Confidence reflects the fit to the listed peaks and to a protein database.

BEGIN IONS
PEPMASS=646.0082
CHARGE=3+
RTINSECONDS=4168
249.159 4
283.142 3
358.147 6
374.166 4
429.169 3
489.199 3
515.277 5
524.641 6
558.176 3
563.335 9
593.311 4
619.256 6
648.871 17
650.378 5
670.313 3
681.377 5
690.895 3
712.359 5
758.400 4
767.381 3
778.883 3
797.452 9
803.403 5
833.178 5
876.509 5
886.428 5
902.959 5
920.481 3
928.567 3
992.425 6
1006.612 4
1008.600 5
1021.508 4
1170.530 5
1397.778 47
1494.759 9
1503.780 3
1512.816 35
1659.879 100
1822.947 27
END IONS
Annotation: [(563.335, "y10^2+"), (648.871, "y12^2+"), (1397.778, "y13"), (1512.816, "y14"), (1659.879, "y15"), (1822.947, "y16"), (797.452, "y7-NH3"), (1006.612, "y9-H2O"), (690.895, "y13-NH3^2+"), (902.959, "y16-H2O^2+"), (992.425, "b9-NH3"), (249.159, "a2"), (374.166, "TGNT internal")]
Peptide: LYFDTGNTPIAAVELRR
P(correct): 0.90
Not ruled out: -
Monoisotopic mass: 1935.0214 Da; Mass error: -9.6 ppm; Cleavages seen: 6 of 16; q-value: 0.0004; Precursor neutral mass: 1935.003 Da; Residues the ladder does not order: G6-N7, T8-R17

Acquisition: The protease here was trypsin. Spectra were acquired on timsTOF Pro.